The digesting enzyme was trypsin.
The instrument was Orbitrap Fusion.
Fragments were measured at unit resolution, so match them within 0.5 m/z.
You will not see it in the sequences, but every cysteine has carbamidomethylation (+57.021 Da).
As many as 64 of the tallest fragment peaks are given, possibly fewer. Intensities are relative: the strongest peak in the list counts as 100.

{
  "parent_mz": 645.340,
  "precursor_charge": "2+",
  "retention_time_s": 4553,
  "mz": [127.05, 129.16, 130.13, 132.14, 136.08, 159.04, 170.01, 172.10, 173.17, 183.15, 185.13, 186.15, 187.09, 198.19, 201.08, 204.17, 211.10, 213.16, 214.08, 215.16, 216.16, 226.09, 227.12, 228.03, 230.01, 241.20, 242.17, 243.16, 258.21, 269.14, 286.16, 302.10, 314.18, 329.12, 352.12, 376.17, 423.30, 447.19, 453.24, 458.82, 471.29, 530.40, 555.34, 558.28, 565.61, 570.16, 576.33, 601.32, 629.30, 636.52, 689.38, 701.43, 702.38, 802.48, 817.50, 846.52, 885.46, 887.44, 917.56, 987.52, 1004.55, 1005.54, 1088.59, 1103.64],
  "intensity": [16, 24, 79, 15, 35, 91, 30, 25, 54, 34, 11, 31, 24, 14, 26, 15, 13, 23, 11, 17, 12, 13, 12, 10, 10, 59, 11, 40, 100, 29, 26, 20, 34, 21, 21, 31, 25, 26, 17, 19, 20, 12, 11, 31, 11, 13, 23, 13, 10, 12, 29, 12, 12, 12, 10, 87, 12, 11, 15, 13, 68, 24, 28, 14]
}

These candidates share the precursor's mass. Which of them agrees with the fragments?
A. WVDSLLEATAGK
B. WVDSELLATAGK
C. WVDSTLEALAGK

A.

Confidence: 99%
Annotated peaks: 204.17 -> y2; 376.17 -> y4; 447.19 -> y5; 576.33 -> y6; 689.38 -> y7; 802.48 -> y8; 1004.55 -> y10; 1103.64 -> y11; 286.16 -> b2; 601.32 -> b5; 186.15 -> y2-H2O; 258.21 -> a2; 987.52 -> y10-NH3 or a9; 636.52 -> precursor-H2O 2+; 1005.54 -> y10 M+1